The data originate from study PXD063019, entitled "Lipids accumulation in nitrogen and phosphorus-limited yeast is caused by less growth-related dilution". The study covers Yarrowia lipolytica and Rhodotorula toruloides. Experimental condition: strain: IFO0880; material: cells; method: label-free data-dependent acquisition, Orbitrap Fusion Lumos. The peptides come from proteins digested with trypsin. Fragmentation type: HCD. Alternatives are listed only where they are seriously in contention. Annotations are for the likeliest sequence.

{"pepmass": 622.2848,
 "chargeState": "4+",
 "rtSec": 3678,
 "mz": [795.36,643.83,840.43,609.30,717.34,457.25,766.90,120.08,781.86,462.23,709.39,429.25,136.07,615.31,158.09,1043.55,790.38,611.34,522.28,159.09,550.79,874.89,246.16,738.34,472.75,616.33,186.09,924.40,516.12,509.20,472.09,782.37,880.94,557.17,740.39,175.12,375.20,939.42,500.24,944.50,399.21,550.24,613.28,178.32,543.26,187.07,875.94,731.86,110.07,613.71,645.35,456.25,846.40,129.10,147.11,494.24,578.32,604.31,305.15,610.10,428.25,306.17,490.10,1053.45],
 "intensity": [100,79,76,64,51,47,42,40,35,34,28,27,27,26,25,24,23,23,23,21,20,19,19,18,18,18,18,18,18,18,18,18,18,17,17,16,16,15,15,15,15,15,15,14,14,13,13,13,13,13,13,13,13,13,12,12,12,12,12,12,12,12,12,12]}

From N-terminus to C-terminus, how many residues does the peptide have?
Peptide length = 21 residues.

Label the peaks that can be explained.
110.07 [immonium H], 120.08 [immonium F], 158.09 [y1-NH3], 159.09 [immonium W], 175.12 [y1], 187.07 [int GE], 246.16 [y2], 305.15 [y5^2+], 306.17 [b5^2+], 375.20 [y3], 399.21 [b6^2+], 462.23 [y4], 472.75 [b7^2+], 522.28 [b8^2+], 550.79 [b9^2+], 609.30 [y5], 611.34 [b5], 615.31 [b10^2+], 643.83 [b11^2+], 717.34 [b12^2+], 738.34 [y6], 781.86 [b13^2+], 795.36 [y7], 846.40 [b14^2+], 874.89 [b15^2+], 924.40 [y8], 939.42 [b16^2+], 944.50 [b7], 1043.55 [b8], 1053.45 [y9]

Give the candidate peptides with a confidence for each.
RAFVHWFVGEGM[+15.9949]EEGEFSEAR
Confidence: near certain, 99%

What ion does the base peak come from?
m/z 795.36 = y7; the last 7 residues (GEFSEAR), charge 1+.